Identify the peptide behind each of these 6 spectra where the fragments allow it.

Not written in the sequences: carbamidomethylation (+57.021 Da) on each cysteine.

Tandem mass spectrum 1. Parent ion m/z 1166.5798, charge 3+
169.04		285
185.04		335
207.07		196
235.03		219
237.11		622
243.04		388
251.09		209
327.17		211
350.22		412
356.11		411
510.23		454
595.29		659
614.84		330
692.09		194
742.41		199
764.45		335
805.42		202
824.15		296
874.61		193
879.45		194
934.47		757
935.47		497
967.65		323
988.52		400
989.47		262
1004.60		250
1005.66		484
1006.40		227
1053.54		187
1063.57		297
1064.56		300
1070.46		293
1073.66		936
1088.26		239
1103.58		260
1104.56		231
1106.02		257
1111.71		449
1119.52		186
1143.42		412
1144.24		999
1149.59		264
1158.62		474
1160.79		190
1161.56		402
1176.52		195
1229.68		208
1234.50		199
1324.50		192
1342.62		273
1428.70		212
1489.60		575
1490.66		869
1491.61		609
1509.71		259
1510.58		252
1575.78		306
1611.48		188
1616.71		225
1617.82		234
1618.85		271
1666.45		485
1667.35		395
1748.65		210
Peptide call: no peptide assigned

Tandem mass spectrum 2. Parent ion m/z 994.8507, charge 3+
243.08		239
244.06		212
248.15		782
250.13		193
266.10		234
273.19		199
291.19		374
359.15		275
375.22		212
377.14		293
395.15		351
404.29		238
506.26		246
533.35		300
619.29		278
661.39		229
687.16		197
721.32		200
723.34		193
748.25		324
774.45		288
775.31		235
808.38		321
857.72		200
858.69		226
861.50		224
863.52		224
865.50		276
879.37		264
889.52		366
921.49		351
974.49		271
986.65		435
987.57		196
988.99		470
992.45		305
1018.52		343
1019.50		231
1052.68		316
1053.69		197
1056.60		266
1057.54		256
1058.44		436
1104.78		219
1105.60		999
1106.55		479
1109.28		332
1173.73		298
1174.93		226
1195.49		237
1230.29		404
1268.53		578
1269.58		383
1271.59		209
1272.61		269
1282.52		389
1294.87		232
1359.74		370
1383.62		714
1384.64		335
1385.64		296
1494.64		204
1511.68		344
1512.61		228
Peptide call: EK[+8.0142]EELELLK[+8.0142]EDVQDYSEDLQEIK[+8.0142]K[+8.0142]
Confidence: 0.99
Monoisotopic mass: 2981.5274 Da
Peak assignments: y9 (1105.60) | b2-H2O (248.15) | y11 (1383.62) | y10 (1268.53) | y9 13C (1106.55) | precursor-H2O+++ (988.99) | y20++ (1230.29) | y10 13C (1269.58) | y2 (291.19) | y7 (889.52) | b3 (395.15) | y12 (1511.68) | y8 (1018.52) | y11 13C (1384.64) | y18++ (1109.28) | y17++ (1052.68) | b8 (992.45) | y4 (533.35) | y19++ (1173.73) | b3-H2O (377.14) | y6 (774.45) | b5-H2O (619.29) | b7 (879.37) | b4-H2O (506.26) | y3 (404.29) | b2 (266.10) | y21++ (1294.87) | y8 13C (1019.50) | y5 (661.39) | y12 13C (1512.61) | y14++ (863.52) | b18++ (1104.78) | y12-NH3 (1494.64) | y2-H2O (273.19) | b11++ (687.16)

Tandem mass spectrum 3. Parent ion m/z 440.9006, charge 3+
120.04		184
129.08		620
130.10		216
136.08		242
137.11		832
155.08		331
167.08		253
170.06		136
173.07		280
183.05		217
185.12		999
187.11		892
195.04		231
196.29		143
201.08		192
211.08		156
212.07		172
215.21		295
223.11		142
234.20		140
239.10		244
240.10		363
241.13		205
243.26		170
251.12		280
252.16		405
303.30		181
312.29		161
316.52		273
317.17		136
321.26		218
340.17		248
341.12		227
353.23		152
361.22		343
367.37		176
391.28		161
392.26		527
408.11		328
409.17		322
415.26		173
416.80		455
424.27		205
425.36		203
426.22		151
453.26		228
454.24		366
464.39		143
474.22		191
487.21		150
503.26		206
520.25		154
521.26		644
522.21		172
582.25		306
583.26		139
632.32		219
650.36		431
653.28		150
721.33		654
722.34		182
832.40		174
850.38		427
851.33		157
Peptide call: QQTLEAEEAK[+8.0142]R[+10.0083]
Confidence: 0.99
Monoisotopic mass: 1319.6800 Da
Peak assignments: y1 (185.12) | y6 (721.33) | y4 (521.26) | y3 (392.26) | y5 (650.36) | y7 (850.38) | b4-NH3 (454.24) | b2-NH3 (240.10) | y6++ (361.22) | y1-H2O (167.08) | b3-H2O (340.17) | b2-H2O (239.10) | b4-H2O (453.26) | y2 (321.26) | y4-H2O (503.26) | y6 13C (722.34) | y4 13C (522.21) | y7 13C (851.33) | b6-H2O (653.28)

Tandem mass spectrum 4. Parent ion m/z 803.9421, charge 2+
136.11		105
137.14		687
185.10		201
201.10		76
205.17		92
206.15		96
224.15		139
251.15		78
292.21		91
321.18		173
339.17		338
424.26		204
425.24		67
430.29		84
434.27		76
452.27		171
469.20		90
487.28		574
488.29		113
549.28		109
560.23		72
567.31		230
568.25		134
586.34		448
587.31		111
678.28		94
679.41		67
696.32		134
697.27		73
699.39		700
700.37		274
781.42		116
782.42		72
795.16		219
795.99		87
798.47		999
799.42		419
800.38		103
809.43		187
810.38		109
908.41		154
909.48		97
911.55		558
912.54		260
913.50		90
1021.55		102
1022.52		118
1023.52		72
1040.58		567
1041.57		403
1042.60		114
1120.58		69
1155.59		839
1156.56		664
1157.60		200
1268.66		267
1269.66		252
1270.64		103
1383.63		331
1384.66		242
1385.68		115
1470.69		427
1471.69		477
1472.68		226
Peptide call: K[+8.0142]SDIDEIVLVGGSTR[+10.0083]
Confidence: 0.99
Monoisotopic mass: 1605.8693 Da
Peak assignments: y8 (798.47) | y11 (1155.59) | y7 (699.39) | y11 13C (1156.56) | y5 (487.28) | y10 (1040.58) | y9 (911.55) | y14 13C (1471.69) | y6 (586.34) | y14 (1470.69) | y8 13C (799.42) | y10 13C (1041.57) | b3 (339.17) | y13 (1383.63) | y7 13C (700.37) | y12 (1268.66) | y9 13C (912.54) | y12 13C (1269.66) | y13 13C (1384.66) | b5 (567.31) | precursor-H2O++ (795.16) | a4 (424.26) | y1 (185.10) | b7 (809.43) | b3-H2O (321.18) | b4 (452.27) | b8 (908.41) | b2 (224.15) | b6 (696.32) | y10-H2O (1022.52) | y8-NH3 or a7 (781.42) | y5 13C (488.29) | y6 13C (587.31) | b7 13C (810.38) | b5-H2O (549.28) | b9 (1021.55) | b8 13C (909.48) | b2-H2O (206.15) | b6-H2O (678.28) | y5-H2O (469.20) | y4 (430.29) | b4-H2O (434.27) | b6 13C (697.27) | b10 (1120.58)

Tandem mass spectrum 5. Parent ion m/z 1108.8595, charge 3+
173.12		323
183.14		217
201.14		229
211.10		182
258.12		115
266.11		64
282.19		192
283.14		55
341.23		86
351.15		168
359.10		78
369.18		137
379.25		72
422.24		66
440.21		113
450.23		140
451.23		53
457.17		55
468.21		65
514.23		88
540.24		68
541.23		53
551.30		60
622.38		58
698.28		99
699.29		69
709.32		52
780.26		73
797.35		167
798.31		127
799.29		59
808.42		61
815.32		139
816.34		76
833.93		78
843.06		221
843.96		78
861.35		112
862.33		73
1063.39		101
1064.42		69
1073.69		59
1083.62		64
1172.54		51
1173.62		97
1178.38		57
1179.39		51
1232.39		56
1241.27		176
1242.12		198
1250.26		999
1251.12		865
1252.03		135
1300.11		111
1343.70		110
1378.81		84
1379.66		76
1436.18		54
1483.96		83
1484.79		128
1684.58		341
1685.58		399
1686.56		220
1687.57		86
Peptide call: no reliable match

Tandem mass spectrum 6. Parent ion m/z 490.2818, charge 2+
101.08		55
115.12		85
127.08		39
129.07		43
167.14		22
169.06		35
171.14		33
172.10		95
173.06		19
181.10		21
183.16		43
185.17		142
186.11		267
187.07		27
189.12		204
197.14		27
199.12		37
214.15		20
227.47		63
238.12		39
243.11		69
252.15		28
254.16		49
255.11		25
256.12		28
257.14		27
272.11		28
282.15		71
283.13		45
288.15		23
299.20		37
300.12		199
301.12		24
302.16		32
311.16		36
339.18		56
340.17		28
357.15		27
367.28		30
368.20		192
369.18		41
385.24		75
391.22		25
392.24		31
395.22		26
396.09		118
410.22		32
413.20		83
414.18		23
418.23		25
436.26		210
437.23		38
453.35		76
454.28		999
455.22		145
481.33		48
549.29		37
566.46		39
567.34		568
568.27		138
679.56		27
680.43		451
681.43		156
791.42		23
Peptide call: GGGQIIPTAR[+10.0083]
Confidence: 0.99
Monoisotopic mass: 978.5486 Da
Peak assignments: y4 (454.28) | y5 (567.34) | y6 (680.43) | y4-H2O (436.26) | b4 (300.12) | y6 13C (681.43) | y4 13C (455.22) | y1 (185.17) | y5 13C (568.27) | b3 (172.10) | b2 (115.12) | b5 (413.20) | a5 (385.24) | b4-H2O (282.15) | y3-H2O (339.18) | y2-H2O (238.12) | y5-H2O (549.29) | a4 (272.11) | y2 (256.12) | y3 (357.15) | b5-H2O (395.22) | b5 13C (414.18) | y1-H2O (167.14)

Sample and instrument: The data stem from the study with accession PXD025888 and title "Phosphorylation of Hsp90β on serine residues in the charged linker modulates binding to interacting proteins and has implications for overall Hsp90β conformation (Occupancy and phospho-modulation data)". Sample origin: Homo sapiens. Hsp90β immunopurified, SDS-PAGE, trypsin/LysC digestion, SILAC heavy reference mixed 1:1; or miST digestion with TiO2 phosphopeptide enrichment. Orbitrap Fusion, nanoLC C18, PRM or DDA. Instrument used: Orbitrap Fusion. MS2 resolution: low (0.5 m/z tolerance).